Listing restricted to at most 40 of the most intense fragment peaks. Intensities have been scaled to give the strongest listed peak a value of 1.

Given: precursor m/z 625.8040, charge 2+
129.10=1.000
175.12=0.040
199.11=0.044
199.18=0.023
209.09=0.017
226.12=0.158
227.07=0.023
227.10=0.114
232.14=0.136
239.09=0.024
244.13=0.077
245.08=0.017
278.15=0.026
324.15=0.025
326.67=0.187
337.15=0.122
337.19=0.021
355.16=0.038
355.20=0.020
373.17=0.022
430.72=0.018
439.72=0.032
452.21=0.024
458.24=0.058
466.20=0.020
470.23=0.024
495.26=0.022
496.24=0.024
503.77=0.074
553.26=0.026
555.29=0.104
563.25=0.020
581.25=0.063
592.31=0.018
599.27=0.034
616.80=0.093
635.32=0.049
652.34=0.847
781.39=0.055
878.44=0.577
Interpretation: EDKPEPPPEGR
Est. probability: 99%
Modifications: none | Monoisotopic mass: 1249.5939 Da | Error: -0.3 ppm | Backbone bonds with an ion: 8 of 10 | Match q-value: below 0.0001 | Residues the ladder does not order: E1-D2, P8-E9
Marked peaks: y6 at 652.34, y8 at 878.44, y6++ at 326.67, y2 at 232.14, internal PE at 227.10, y5 at 555.29, prec-H2O++ at 616.80, internal DK at 244.13, y9++ at 503.77, b5-H2O at 581.25, y4 at 458.24, y7 at 781.39, y6-NH3 at 635.32, internal PE-CO at 199.11, y1 at 175.12, b3-H2O at 355.16, b5 at 599.27, y8++ at 439.72, y5++ at 278.15, internal PEP at 324.15, b4 at 470.23, b4-H2O at 452.21, b2-H2O at 227.07, b3 at 373.17, y9-NH3++ at 495.26, internal KPE-H2O at 337.19, internal KPE at 355.20, y8-H2O++ at 430.72, b2 at 245.08, internal PE-H2O at 209.09

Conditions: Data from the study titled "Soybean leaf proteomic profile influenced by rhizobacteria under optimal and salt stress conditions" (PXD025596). Derived from Glycine max. The sample: material: leaf; setting: growth chamber, vermiculite; time: 28 days after planting. Protein digestion was performed with trypsin. The mass spectrometer used for acquisition was Q Exactive HF.